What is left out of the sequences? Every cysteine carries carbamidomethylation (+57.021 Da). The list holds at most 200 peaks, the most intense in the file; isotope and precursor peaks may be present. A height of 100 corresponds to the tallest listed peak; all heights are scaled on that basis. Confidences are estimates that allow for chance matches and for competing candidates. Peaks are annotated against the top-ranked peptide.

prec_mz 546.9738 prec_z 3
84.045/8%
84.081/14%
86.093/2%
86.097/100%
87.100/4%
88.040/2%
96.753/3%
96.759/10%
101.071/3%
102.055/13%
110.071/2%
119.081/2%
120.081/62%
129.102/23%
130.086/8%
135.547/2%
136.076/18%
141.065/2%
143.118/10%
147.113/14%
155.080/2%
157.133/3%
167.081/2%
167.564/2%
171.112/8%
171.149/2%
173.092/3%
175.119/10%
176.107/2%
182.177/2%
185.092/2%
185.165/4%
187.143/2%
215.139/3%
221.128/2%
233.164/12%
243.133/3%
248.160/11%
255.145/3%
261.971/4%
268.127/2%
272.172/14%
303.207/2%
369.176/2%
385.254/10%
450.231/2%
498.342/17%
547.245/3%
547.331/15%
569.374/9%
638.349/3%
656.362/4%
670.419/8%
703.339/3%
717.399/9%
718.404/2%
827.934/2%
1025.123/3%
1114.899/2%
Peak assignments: 84.045: E-H2O immonium; 86.097: L/I immonium; 87.100: L/I immonium 13C; 102.055: E immonium; 155.080: int. TA-H2O; 167.081: int. PS-H2O; 171.112: a2; 173.092: int. TA; 175.119: y1; 185.092: int. PS; 255.145: y2-NH3; 268.127: b3-H2O; 272.172: y2; 369.176: b4-H2O; 385.254: y3; 498.342: y4; 569.374: y5; 638.349: b7-H2O; 656.362: b7; 670.419: y6
Top candidate: TPSTVVAPSETALLPR
Confidence in the match: probable, 90%
PTMs: none
Chemical formula: C72H123N19O24
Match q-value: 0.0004
From protein: EF-hand domain-containing protein (TRIADDRAFT_24458, B3RW52)
Order not shown by the fragments: T1-A7, P8-E10

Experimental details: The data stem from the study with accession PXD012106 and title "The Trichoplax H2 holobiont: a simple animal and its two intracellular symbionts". organism=Trichoplax sp. H2. Recorded for this sample: material: whole animals. The protease used was trypsin. Mass spectrometer: Q Exactive. Fragmentation method: HCD.